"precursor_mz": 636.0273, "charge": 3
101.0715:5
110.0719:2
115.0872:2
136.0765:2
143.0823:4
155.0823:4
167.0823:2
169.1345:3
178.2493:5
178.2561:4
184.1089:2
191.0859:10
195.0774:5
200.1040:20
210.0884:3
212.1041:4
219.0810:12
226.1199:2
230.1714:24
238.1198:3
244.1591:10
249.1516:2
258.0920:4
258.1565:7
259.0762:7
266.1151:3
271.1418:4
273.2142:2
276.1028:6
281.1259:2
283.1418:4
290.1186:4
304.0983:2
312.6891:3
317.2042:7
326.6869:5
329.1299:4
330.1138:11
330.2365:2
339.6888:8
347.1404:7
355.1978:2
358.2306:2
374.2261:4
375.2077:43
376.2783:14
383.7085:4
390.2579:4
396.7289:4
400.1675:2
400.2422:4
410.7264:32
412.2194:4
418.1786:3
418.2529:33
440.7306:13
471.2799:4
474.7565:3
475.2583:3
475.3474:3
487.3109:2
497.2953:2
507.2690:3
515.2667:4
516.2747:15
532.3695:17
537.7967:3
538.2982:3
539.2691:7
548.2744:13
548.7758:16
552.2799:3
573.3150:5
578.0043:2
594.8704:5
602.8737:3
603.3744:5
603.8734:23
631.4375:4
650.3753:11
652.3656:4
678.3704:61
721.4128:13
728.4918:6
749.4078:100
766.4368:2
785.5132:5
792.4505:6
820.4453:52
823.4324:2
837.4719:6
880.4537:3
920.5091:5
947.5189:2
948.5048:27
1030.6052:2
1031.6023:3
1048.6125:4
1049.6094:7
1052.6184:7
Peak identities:
  376.28 y1+
  475.35 y2+
  532.37 y3+
  631.44 y4+
  728.49 y5+
  785.51 y6+
  317.20 b1+
  418.25 b2+
  652.37 b4+
  326.69 b4++
  355.20 b5++
  383.71 b6++
  823.43 b7+
  412.22 b7++
  880.45 b8+
  440.73 b8++
  400.24 b2-H2O+
  497.30 b3-H2O+
  552.28 b11-H2O++
  390.26 a2+
  487.31 a3+
  110.07 imm. H
  230.17 cleaved tag
Putative IDs:
- [+229.1629]-STPHGGGGPGSGPVGVK[+229.1629] - confident
Formula: C77[13C]8H138N22[15N]2O25; Theoretical neutral mass: 1905.0474 Da; Error: +6.6 ppm; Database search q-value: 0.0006; Protein match: Probable glycine dehydrogenase (decarboxylating) subunit 2 (gcvPB, B8FT30); Protein's organism: Desulfitobacterium hafniense; Neutral mass: 1905.060 Da; Termini: one end was not made by the enzyme

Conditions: The sample material stems from Desulfitobacterium hafniense DCB-2. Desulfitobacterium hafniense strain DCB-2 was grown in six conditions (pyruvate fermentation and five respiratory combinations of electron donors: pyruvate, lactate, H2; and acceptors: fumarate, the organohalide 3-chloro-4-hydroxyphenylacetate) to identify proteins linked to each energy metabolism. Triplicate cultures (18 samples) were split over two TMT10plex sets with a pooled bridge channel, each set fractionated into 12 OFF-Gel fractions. Enzyme used for proteolysis: trypsin. The instrument was Orbitrap Fusion Lumos, and the fragmentation method was HCD.